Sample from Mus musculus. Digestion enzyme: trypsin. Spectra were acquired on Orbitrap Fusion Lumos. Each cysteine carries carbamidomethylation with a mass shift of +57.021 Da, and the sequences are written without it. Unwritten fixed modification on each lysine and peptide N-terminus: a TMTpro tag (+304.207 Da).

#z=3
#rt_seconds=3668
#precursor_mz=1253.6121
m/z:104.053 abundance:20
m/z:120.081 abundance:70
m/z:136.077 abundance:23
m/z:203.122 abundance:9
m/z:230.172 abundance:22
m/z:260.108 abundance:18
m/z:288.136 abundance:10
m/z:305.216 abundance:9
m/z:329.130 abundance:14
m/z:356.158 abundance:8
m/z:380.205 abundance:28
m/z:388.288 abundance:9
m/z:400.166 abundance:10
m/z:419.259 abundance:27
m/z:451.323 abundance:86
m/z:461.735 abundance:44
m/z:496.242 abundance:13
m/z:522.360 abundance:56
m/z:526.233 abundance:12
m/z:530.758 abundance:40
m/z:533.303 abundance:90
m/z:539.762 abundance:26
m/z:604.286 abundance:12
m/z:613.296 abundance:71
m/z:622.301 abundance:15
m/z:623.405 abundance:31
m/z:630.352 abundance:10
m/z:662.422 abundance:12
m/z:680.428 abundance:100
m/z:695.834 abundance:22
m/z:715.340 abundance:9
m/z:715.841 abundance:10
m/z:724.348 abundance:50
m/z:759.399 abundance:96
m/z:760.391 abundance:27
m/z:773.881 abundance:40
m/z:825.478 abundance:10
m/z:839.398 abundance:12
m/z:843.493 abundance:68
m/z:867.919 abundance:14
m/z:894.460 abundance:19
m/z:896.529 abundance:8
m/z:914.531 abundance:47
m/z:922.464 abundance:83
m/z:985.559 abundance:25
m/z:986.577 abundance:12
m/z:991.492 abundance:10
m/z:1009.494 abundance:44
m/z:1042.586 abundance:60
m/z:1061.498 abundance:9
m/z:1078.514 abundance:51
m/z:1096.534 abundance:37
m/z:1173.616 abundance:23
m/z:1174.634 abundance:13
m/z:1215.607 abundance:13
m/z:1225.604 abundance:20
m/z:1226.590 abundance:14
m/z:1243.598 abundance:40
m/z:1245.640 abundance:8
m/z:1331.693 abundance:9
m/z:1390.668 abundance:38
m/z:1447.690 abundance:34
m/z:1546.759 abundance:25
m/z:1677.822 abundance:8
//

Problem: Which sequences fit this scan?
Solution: {"NNPEYSSFFGVMGASSAMVFSAMGAAYGTAK": "99%"}

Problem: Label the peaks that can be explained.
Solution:
m/z 451.323: y(1)
m/z 522.360: y(2)
m/z 623.405: y(3)
m/z 680.428: y(4)
m/z 843.493: y(5)
m/z 914.531: y(6)
m/z 985.559: y(7)
m/z 1042.586: y(8)
m/z 1331.693: y(11)
m/z 419.259: b(1)
m/z 533.303: b(2)
m/z 630.352: b(3)
m/z 759.399: b(4)
m/z 922.464: b(5)
m/z 1009.494: b(6)
m/z 1096.534: b(7)
m/z 1243.598: b(8)
m/z 1390.668: b(9)
m/z 1447.690: b(10)
m/z 1546.759: b(11)
m/z 662.422: y(4)-H2O
m/z 825.478: y(5)-H2O
m/z 896.529: y(6)-H2O
m/z 991.492: b(6)-H2O
m/z 1078.514: b(7)-H2O
m/z 1215.607: a(8)
m/z 260.108: internal MGA
m/z 104.053: imm. M
m/z 120.081: imm. F
m/z 136.077: imm. Y
m/z 305.216: tag ion

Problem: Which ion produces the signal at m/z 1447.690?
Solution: That's b(10) at m/z 1447.690, in other words the first 10 residues (NNPEYSSFFG), charge 1+.